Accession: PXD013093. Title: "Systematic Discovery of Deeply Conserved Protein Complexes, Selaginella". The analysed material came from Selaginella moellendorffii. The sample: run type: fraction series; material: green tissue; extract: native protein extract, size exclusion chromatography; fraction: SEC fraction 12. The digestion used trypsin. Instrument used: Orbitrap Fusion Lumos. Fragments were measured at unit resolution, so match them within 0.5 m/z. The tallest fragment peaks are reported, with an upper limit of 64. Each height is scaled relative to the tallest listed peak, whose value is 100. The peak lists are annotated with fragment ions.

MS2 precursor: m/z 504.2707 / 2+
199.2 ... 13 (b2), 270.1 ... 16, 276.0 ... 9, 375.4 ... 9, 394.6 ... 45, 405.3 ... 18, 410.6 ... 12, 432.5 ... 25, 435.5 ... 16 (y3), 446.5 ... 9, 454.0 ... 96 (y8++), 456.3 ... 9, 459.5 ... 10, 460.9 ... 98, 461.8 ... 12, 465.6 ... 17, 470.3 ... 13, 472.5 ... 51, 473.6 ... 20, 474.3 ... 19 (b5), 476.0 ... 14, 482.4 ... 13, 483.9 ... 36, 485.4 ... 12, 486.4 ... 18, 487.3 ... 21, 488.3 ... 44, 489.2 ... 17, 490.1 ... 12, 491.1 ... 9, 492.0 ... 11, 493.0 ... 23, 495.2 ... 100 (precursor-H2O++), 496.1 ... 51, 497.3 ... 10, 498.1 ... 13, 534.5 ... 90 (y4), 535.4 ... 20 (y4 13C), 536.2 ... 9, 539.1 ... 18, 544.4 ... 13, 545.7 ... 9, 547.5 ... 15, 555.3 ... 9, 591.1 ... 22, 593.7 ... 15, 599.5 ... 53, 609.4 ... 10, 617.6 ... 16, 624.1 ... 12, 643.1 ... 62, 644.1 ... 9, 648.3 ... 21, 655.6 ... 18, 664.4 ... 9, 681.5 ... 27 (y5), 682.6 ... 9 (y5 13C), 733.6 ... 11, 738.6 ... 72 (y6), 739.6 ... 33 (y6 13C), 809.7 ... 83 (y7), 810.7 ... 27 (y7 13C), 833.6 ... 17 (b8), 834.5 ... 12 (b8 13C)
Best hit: TPAGFVM[+15.9949]LR (high)
Mods: oxidation on M7 | Theoretical neutral mass: 1006.5270 Da | Explained intensity: 39%